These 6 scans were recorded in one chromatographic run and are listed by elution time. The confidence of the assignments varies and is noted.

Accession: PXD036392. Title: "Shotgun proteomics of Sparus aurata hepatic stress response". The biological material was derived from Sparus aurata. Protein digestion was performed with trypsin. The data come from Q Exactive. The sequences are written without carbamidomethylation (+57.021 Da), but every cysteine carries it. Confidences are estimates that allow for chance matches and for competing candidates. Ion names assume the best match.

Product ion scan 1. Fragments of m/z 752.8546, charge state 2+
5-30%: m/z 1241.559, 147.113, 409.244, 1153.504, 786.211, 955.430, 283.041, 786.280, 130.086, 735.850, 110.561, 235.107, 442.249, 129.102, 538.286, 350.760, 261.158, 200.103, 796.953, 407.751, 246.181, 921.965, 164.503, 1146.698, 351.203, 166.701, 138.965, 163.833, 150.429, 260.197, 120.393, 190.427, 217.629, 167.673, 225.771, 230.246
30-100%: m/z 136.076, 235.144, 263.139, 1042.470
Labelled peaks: no assignments
Match: unknown

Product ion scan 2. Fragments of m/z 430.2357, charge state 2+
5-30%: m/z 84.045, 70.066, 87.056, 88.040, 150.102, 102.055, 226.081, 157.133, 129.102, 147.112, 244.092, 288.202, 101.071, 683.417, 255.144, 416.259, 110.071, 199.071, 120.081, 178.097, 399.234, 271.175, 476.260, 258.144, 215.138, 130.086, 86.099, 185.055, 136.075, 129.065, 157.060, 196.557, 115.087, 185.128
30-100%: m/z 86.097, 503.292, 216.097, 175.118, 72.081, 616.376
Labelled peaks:
E-H2O immonium	84.05
L/I immonium	86.10
a1	87.06
Q immonium	101.07
E immonium	102.06
y1	175.12
a2	216.10
b2-H2O	226.08
b2	244.09
y2-NH3	271.18
y2	288.20
y3-NH3	399.23
y3	416.26
y4	503.29
y5	616.38
Match: NELSQLR (prob. 0.90)

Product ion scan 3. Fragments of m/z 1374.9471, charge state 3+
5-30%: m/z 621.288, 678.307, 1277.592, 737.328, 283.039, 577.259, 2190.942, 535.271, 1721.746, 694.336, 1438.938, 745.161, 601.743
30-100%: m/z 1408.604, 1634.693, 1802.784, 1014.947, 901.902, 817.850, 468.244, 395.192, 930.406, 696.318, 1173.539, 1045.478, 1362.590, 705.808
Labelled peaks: no assignments
Match: no peptide assigned

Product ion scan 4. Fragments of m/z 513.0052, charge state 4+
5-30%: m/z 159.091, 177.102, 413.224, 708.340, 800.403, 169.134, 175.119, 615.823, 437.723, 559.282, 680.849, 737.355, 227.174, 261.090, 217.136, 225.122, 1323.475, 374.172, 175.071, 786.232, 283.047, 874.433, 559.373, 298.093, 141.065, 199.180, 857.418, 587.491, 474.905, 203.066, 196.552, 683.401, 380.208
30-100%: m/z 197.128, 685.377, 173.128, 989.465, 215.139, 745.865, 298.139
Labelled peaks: no assignments
Match: none found

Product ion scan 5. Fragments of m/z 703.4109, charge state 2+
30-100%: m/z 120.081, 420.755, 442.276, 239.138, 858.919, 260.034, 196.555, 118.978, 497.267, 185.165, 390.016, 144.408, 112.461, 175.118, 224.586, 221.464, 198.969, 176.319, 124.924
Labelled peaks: no assignments
Match: no peptide assigned

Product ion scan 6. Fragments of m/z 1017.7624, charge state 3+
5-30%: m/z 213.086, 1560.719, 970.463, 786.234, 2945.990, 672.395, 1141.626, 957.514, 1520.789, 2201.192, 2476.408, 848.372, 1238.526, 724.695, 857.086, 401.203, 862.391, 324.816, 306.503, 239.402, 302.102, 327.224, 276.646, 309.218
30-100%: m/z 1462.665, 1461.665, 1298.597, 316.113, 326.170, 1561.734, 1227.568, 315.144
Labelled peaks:
b3	316.11
y8	862.39
y11	1238.53
y14-H2O	1561.73
Match: AEDIEEEDDDVPDLVENFDEASKNEAN (prob. 0.60)